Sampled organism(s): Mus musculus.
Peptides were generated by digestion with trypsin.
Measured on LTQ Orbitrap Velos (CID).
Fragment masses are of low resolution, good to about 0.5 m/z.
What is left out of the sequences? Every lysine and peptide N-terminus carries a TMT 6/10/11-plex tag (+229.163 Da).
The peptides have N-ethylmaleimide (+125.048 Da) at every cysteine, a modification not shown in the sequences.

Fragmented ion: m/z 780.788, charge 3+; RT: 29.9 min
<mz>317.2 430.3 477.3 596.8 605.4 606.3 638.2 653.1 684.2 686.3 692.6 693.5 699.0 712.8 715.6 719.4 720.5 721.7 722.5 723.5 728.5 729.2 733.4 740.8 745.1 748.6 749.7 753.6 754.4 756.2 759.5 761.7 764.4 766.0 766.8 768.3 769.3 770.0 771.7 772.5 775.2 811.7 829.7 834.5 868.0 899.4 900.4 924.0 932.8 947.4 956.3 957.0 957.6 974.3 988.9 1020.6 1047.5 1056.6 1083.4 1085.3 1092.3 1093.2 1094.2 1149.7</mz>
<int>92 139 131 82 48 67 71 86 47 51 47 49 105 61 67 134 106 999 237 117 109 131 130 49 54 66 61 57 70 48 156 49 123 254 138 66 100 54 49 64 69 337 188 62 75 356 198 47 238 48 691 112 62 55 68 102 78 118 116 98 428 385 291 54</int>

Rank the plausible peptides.
SLPGAEDHIKDLETK (99%)

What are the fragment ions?
477.3 [y2] | 606.3 [y3] | 719.4 [y4] | 653.1 [y7^2] | 721.7 [y8^2] | 956.3 [y13^2] | 317.2 [b1] | 430.3 [b2] | 899.4 [b7] | 1149.7 [b9] | 811.7 [b11^2] | 868.0 [b12^2] | 932.8 [b13^2] | 900.4 [b7+i]

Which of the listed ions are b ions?
b1, b2, b7, b9, b11, b12 and b13.

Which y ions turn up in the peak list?
y2, y3, y4, y7, y8 and y13.

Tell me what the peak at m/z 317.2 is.
m/z 317.2 is b1: the first residue (S), charge 1+.

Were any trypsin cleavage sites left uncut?
1, on the C-terminal side of K10.